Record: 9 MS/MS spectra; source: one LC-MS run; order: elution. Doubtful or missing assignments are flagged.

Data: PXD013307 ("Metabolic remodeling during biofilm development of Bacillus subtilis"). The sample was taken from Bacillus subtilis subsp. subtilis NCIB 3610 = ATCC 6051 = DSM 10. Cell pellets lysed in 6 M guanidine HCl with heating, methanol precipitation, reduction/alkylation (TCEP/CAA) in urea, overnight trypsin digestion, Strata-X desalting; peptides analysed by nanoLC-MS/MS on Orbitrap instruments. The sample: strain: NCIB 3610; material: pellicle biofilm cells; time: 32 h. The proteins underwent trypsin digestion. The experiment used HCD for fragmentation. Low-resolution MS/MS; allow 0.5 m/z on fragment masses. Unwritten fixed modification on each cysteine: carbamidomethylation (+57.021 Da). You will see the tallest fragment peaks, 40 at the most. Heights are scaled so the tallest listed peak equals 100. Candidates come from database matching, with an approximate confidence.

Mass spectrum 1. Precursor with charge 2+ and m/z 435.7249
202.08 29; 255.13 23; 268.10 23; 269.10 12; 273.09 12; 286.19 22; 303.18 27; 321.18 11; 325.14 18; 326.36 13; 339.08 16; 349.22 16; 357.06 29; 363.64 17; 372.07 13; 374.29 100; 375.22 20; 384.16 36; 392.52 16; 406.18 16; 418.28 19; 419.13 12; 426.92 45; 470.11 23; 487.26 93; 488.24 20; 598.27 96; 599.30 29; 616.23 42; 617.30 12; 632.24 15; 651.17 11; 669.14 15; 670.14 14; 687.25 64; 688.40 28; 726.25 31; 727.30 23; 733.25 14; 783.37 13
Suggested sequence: SGGAE(-h2o)LAQR, probability 0.85
Precursor error: -0.3 ppm; Cleavages seen: 7 of 8; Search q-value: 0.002; Precursor neutral mass: 869.435 Da
Fragment annotation: 374.29 y3, 598.27 y5, 487.26 y4, 426.92 precursor-H2O(2+), 384.16 b5, 726.25 y7, 202.08 b3, 599.30 y5 M+1, 303.18 y2, 255.13 b4-H2O, 286.19 y2-NH3, 375.22 y3 M+1, 488.24 y4 M+1, 783.37 y8, 273.09 b4

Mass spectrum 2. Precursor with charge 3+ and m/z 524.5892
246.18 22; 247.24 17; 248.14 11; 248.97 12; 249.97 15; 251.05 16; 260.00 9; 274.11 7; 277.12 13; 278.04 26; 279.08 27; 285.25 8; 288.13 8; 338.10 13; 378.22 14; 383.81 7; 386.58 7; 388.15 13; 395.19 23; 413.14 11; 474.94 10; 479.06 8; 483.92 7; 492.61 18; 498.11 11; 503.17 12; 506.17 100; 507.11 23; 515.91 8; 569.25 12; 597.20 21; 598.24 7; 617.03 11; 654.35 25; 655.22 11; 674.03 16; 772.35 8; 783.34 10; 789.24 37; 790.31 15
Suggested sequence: QRGALAGEN(deam)GNDNVR, probability 0.95
Precursor error: +0.6 ppm; Cleavages seen: 9 of 14; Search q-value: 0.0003; Precursor neutral mass: 1570.746 Da
Fragment annotation: 789.24 y7, 654.35 b7, 395.19 y7(2+) or b4-H2O, 597.20 b6, 790.31 y7 M+1, 388.15 y3, 503.17 y4, 655.22 b7 M+1, 617.03 y5, 413.14 b4, 783.34 b8, 285.25 b2, 479.06 y9-H2O(2+), 772.35 y7-NH3, 598.24 b6 M+1, 274.11 y2

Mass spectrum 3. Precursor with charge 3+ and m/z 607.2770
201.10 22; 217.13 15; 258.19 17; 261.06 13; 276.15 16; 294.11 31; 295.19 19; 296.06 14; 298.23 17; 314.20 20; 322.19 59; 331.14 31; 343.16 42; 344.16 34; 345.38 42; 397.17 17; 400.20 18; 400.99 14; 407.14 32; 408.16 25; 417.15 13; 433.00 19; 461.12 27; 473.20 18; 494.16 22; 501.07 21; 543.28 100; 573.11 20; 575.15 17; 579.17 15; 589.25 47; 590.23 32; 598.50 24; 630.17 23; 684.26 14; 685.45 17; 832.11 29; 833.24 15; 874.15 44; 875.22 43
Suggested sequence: RSGVTEEDIMQHCEK via the M+1 peak, probability 0.98
Cleavages seen: 7 of 14; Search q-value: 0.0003; Precursor neutral mass: 1818.809 Da (M+1 peak)
Fragment annotation: 874.15 b8, 832.11 y6, 630.17 b6, 494.16 b9(2+), 501.07 b5, 573.11 y4, 400.20 b4, 473.20 y7(2+) or a5, 397.17 y9(3+), 276.15 y2, 833.24 y6 M+1

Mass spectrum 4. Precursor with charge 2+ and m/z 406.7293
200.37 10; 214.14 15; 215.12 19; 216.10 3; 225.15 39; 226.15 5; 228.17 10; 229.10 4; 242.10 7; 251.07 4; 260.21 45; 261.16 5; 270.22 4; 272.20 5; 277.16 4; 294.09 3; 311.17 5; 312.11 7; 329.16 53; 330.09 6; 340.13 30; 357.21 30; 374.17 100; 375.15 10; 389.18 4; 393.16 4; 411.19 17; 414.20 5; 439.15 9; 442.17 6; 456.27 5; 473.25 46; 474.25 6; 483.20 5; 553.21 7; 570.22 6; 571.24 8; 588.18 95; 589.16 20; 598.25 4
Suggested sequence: E(-h2o)LDVNIK, probability 0.80; or ELD(-h2o)VNIK, probability 0.10
Precursor neutral mass: 811.444 Da
Fragment annotation, taking the likeliest candidate: 374.17 y3, 588.18 y5, 473.25 y4, 260.21 y2, 225.15 b2, 340.13 b3, 357.21 y3-NH3, 589.16 y5 M+1, 411.19 a4, 375.15 y3 M+1, 439.15 b4, 571.24 y5-NH3, 312.11 a3, 242.10 y2-H2O, 553.21 b5, 474.25 y4 M+1, 570.22 y5-H2O, 456.27 y4-NH3

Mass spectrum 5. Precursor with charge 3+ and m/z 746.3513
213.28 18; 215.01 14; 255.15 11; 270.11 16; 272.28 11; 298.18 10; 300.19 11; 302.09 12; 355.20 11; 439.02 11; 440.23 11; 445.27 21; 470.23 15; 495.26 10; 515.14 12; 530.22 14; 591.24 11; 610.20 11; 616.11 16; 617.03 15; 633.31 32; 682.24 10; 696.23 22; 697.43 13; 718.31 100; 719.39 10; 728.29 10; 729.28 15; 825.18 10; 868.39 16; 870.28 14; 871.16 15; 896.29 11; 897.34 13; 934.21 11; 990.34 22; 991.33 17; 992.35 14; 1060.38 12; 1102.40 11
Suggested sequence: NIRLEEDFCYAESGLYTR via the M+1 peak, probability 0.90
Cleavages seen: 6 of 17; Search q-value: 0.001; Precursor neutral mass: 2236.032 Da (M+1 peak)
Fragment annotation: 696.23 y6, 870.28 b7 or y14(2+), 530.22 y9(2+), 697.43 y6 M+1, 439.02 y3, 610.20 y10(2+), 591.24 y5-H2O, 896.29 y8, 825.18 y7

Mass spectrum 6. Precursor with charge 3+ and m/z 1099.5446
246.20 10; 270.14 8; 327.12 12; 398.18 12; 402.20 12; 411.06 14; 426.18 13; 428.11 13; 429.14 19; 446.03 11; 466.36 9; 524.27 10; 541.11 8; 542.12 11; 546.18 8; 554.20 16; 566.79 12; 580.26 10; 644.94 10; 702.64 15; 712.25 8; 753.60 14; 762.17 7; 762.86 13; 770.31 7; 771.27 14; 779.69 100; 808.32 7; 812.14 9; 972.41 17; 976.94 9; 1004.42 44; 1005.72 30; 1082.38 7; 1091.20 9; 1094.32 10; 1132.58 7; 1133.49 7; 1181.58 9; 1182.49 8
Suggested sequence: QTDTIYFTSHMDTVVPGN(deam)GVKPVVENGYVK, probability 0.85
Precursor error: +1.5 ppm; Cleavages seen: 11 of 29; Precursor neutral mass: 3295.612 Da
Fragment annotation: 779.69 y15(2+), 1004.42 y9, 429.14 b4-NH3, 702.64 y13(2+), 771.27 b13(2+), 428.11 b4-H2O, 327.12 b3-H2O, 566.79 y10(2+), 446.03 b4, 542.12 b5-NH3, 580.26 y5, 246.20 y2, 644.94 y12(2+), 466.36 y4, 541.11 b5-H2O, 1132.58 y10, 808.32 y7

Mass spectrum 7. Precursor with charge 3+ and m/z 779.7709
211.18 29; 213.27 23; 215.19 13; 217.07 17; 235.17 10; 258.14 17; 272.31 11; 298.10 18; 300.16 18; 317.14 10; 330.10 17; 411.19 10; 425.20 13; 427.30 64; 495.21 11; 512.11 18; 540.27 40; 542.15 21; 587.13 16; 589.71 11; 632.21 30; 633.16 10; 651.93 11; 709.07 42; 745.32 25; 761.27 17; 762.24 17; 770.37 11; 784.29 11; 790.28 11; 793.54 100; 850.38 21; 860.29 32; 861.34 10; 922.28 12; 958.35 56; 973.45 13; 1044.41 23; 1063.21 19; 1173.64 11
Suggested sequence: unknown
Precursor neutral mass: 2336.291 Da

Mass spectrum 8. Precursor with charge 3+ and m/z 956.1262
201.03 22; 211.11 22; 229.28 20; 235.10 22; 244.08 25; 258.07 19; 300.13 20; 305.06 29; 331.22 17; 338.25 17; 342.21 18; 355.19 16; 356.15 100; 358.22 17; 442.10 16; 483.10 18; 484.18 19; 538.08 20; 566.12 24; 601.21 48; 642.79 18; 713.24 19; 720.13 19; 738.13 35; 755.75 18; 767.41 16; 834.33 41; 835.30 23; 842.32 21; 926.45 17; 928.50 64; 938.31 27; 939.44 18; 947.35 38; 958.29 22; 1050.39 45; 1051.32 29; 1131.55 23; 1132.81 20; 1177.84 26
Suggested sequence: RGEFM(ox)NEAVPAGEGAMAAILGMDAEALK via the M+1 peak, probability 0.55
Precursor neutral mass: 2865.357 Da (M+1 peak)
Fragment annotation: 1050.39 b9, 834.33 y8, 947.35 y9, 1051.32 b9 M+1, 1131.55 y11, 835.30 y8 M+1, 958.29 y20(2+), 331.22 y3

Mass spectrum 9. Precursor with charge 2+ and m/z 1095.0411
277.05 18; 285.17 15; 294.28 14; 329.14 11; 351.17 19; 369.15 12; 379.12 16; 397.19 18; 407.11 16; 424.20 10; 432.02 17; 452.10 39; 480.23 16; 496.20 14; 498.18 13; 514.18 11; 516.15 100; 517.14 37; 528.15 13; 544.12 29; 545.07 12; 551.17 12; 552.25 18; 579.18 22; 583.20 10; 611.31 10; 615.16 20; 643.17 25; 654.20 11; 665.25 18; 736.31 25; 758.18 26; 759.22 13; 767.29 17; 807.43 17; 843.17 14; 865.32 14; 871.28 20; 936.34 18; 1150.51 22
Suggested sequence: M(ox)EN(-nh3)GIVDLPATLAEALEEFK, probability 0.70
Precursor neutral mass: 2188.068 Da
Fragment annotation: 516.15 a5, 544.12 b5, 758.18 b7, 643.17 b6, 736.31 y6, 1150.51 y10, 871.28 b8, 615.16 a6, 277.05 b2 or y2-NH3, 552.25 y4, 936.34 y8, 665.25 y5, 865.32 y7, 759.22 b7 M+1, 545.07 b5 M+1, 611.31 y11(2+)